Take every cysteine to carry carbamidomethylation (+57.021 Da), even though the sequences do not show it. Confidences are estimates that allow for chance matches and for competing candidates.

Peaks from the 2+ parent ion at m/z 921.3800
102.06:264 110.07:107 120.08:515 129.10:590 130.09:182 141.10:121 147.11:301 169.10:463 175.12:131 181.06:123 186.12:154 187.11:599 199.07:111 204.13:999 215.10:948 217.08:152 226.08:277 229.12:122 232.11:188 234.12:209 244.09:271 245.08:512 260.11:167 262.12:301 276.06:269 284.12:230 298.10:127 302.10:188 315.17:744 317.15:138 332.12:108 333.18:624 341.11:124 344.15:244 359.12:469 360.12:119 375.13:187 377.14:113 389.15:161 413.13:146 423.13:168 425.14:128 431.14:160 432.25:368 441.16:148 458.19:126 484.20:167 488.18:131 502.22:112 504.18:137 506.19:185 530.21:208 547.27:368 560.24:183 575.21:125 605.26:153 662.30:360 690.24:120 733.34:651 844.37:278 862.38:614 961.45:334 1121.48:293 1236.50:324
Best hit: VDENFDCVEADDVEGK selected as M+1 (prob. 90%)
Mods: only the fixed ones
Theoretical neutral mass: 1839.7469 Da
Share of listed intensity explained: 82%
Bonds covered: 14 of 15
Observed mass: 1840.745 Da (M+1 peak)
Ion assignments:
ion	m/z
y2	204.13
b2	215.10
y3-H2O	315.17
y7	733.34
y3	333.18
y8	862.38
a2	187.11
y1-H2O	129.10
immonium F	120.08
internal DE	245.08
internal DEN	359.12
y5	547.27
y4	432.25
y6	662.30
y9	961.45
y11	1236.50
internal NF	262.12
y1	147.11
y10	1121.48
y8-H2O	844.37
internal EN-H2O	226.08
internal EN	244.09
internal DC	276.06
immonium E	102.06
b3	344.15
internal NF-CO	234.12
internal ADD	302.10
internal CV-CO	232.11
internal DCV	375.13
internal DENF	506.19
y1-NH3	130.09
internal FDC	423.13
internal CV	260.11
internal CVE	389.15
internal EADD	431.14
y2-H2O	186.12
b5	605.26
internal DE-CO	217.08
b4-NH3	441.16
internal DCVE	504.18
b4	458.19
internal DEN-H2O	341.11
internal VE	229.12
internal NFD	377.14

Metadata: The origin of the sample is Homo sapiens. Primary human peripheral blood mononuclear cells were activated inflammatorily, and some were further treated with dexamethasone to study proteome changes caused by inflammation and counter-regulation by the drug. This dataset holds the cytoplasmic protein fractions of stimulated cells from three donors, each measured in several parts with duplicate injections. Conditions of this sample: material: peripheral blood mononuclear cells; treatment: inflammatory stimulation; extract: cytoplasmic protein fraction; method: Q Exactive, shotgun LC-MS/MS. Enzymatic digestion was performed using trypsin. Fragmentation used: HCD.